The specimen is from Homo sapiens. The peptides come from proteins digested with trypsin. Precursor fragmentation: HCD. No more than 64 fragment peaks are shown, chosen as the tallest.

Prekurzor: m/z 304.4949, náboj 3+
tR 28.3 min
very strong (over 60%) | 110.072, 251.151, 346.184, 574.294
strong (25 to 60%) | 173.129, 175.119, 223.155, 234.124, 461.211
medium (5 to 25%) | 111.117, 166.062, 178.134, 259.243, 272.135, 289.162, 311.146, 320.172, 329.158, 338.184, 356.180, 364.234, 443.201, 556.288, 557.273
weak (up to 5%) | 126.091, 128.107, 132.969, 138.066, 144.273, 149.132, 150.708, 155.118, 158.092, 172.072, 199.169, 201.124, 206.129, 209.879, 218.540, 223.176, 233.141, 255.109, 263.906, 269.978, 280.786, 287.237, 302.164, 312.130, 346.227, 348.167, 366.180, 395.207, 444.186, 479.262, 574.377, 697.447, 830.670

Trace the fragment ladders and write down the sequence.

The precursor has m/z 304.4949 and charge 3+, which gives a neutral mass of 910.463 Da.

y ladder, read from the C-terminal end, beginning with water plus a proton (19.018):
y1 175.119: +156.101 = R
y2 289.162: +114.043 = N
y3 346.184: +57.022 = G
y4 461.211: +115.027 = D
y5 574.294: +113.083 = L/I
Gap from the last y ion to MH+: 337.18 = a gap, not read here

b ladder, starting at 1.007 for a proton, read from the N-terminus:
b2 201.124: +200.117 = possibly L/I + S, or T + V (order not shown)
b3 338.184: +137.060 = H

Putting the steps together: [200.117 Da]HLDGNR. This is not a full sequence. I and L are not distinguished.

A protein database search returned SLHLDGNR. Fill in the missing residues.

The gap of 200.117 is SL, calculated 200.116.
Calculated mass 910.462 Da; observed 910.463 Da.

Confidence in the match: 99%
Marked peaks: 110.072 is immonium H, 158.092 is y1-NH3, 172.072 is internal-GN, 173.129 is a2, 175.119 is y1, 201.124 is b2, 223.155 is internal-LH-CO, 251.151 is internal-LH, 272.135 is y2-NH3, 289.162 is y2, 320.172 is b3-H2O, 329.158 is y3-NH3, 338.184 is b3, 346.184 is y3, 356.180 is y6++, 364.234 is internal-LHL, 366.180 is internal-HLD, 443.201 is y4-H2O, 444.186 is y4-NH3, 461.211 is y4, 479.262 is internal-LHLD, 556.288 is y5-H2O, 557.273 is y5-NH3, 574.294 is y5